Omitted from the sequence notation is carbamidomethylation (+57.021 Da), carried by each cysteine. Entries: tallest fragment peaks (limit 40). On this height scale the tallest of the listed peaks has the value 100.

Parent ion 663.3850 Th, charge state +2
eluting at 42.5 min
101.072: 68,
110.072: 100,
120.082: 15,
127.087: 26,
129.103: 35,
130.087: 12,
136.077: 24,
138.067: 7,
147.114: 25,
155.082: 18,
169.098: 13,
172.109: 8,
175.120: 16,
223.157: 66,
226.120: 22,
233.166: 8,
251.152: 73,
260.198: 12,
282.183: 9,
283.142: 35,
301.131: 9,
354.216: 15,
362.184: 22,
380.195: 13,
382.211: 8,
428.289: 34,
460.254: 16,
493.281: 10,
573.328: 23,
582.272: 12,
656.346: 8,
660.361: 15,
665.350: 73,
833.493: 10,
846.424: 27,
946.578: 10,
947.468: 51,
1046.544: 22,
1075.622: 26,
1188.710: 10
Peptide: HLELYNKPALK
Assignment confidence: 0.99
Formula: C62H100N16O16
Calculated mass: 1324.7503 Da
Error: +3.9 ppm
Intensity explained: 51%
Backbone bonds with an ion: 8 of 10
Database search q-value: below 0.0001
Source protein: Uncharacterized protein (CAALFM_C203450WA, A0A1D8PGU5)
Location: 388-398
Protein's organism: Candida albicans
Peaks accounted for: 110.07 imm. H; 129.10 y1-H2O; 130.09 y1-NH3; 136.08 imm. Y; 147.11 y1; 169.10 internal-PA; 223.16 a2; 251.15 b2; 260.20 y2; 282.18 internal-PAL; 362.18 b3-H2O; 380.20 b3; 428.29 y4; 493.28 b4; 656.35 b5; 833.49 y7; 946.58 y8; 1075.62 y9; 1188.71 y10

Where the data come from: Sample source (organism): Candida albicans. Conditions of this sample: material: isolated mitochondria; extract: FASP trypsin digest. Protease: trypsin. The instrument was LTQ Orbitrap Elite, and the fragmentation method was HCD.